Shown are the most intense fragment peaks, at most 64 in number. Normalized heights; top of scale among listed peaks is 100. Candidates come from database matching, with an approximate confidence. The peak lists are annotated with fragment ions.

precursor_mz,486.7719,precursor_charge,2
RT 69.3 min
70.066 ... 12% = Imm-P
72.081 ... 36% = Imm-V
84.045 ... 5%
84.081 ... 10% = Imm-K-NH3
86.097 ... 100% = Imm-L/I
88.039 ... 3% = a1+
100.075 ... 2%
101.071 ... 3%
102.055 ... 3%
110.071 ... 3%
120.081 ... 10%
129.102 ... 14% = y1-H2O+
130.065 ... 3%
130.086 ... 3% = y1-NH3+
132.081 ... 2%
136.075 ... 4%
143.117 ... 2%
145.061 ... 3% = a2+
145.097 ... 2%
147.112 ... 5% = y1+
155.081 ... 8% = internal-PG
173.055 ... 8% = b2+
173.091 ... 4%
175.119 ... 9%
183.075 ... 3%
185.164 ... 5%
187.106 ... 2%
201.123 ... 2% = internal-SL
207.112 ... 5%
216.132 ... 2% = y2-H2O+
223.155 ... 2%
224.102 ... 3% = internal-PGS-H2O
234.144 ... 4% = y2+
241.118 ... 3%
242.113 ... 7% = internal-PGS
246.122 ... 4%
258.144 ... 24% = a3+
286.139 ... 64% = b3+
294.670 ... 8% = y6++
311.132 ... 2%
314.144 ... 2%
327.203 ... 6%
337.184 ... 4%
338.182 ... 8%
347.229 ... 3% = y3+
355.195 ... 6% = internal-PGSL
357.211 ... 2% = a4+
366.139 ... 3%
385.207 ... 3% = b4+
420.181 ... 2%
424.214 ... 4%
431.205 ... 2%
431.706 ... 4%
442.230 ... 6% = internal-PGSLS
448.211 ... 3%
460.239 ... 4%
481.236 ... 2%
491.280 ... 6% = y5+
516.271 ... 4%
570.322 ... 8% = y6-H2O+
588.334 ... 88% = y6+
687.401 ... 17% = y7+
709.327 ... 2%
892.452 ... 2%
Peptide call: DGLVPGSLSK
Confidence in the match: very strong
Mods: none
Chemical formula: C42H73N11O15
Calculated monoisotopic mass: 971.5288 Da
Precursor mass error: +0.5 ppm
Explained intensity: 77%
Bond coverage: 7 of 9
From protein: Branched-chain amino acid transporter (BATR1942_02330, A0ABM5LUT8)
Residues: 338-347
Observed mass: 971.529 Da

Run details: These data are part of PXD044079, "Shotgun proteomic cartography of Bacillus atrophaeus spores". The sample is from Bacillus atrophaeus ATCC 9372. The sample: strain: ATCC 9372; material: spores; extract: SDS-PAGE single band, trypsin digest. The digesting enzyme was trypsin. MS/MS acquired on Q Exactive HF.